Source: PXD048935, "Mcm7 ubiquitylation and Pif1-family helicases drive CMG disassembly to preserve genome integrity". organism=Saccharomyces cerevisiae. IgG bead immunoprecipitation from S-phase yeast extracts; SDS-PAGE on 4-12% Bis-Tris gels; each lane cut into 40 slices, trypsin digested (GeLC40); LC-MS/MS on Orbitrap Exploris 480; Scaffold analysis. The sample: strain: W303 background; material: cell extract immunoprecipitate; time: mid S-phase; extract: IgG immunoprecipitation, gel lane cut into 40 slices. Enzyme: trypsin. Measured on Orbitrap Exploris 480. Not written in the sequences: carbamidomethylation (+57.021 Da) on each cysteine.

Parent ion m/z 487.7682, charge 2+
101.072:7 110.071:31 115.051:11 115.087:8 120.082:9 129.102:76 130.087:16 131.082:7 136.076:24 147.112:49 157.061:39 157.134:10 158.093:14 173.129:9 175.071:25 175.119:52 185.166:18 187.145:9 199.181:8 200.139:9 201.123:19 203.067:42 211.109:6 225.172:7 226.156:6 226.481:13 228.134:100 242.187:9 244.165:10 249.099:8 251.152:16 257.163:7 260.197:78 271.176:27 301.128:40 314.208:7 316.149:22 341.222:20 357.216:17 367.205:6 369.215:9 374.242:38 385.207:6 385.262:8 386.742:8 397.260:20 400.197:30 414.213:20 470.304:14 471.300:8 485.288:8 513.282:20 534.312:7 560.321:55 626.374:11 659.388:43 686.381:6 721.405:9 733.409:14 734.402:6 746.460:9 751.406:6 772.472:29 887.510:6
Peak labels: y2 at 260.197; y1-H2O at 129.102; y4 at 560.321; y1 at 147.112; y5 at 659.388; b2 at 203.067; immonium H at 110.071; VYH internal at 400.197; y6 at 772.472; a2 at 175.071; immonium Y at 136.076; b3 at 316.149; YHI internal at 414.213; y3 at 397.260; LVYH internal at 513.282; y1-NH3 at 130.087; y2-H2O at 242.187; y6++ at 386.742; y7 at 887.510
Match: SDLVYHIK
Certainty: 0.99
Modifications: none; Chemical formula: C45H71N11O13; Theoretical neutral mass: 973.5233 Da; Matched intensity: 47%; Source protein: NEDD8-like protein RUB1 (RUB1, Q03919); Observed mass: 973.522 Da